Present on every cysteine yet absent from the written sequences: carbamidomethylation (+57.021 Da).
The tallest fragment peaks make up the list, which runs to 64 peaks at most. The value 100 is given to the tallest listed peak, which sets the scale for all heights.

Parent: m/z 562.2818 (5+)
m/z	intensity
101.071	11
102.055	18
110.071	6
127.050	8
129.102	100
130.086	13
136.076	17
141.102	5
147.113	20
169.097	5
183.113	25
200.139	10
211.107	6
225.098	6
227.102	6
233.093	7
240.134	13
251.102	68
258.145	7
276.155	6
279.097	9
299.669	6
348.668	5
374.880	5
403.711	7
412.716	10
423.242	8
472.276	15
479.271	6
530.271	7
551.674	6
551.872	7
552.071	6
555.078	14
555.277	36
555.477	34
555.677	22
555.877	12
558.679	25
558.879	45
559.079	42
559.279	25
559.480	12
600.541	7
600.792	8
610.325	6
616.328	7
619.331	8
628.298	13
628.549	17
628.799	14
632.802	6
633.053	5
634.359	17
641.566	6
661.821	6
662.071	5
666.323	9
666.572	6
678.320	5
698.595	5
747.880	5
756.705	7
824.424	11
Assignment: QVEKNDDDQKIEQDGIKPEDKAHK, probability 90%
Mods: none; Molecular formula: C117H191N35O45; Calculated mass: 2806.3733 Da; Error: -0.3 ppm; Explained intensity: 45%; Bond coverage: 6 of 23; Species: Homo sapiens; Order not fixed by the main ion series: Q1-I11, E12-Q13, G15-K17, P18-E19, D20-H23
Fragment annotation:
a1: 101.071
immonium E: 102.055
immonium H: 110.071
y1-18: 129.102
y1-17: 130.086
y1: 147.113
a2: 200.139
b2-17: 211.107
y5^2+: 299.669
b6-18^2+: 348.668
y10^3+: 374.880
y7-18^2+: 403.711
y7^2+: 412.716
p-18^5+: 558.679
p-17^5+: 558.879
p-17^5+ iso1: 559.079
p-17^5+ iso2: 559.279
p-17^5+ iso3: 559.480
y11-18^2+: 610.325
y11^2+: 619.331
int PEDKAH: 678.320
y13^2+: 747.880
y7: 824.424

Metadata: organism=Homo sapiens. Proteolytic enzyme: trypsin. Method used for fragmentation: HCD.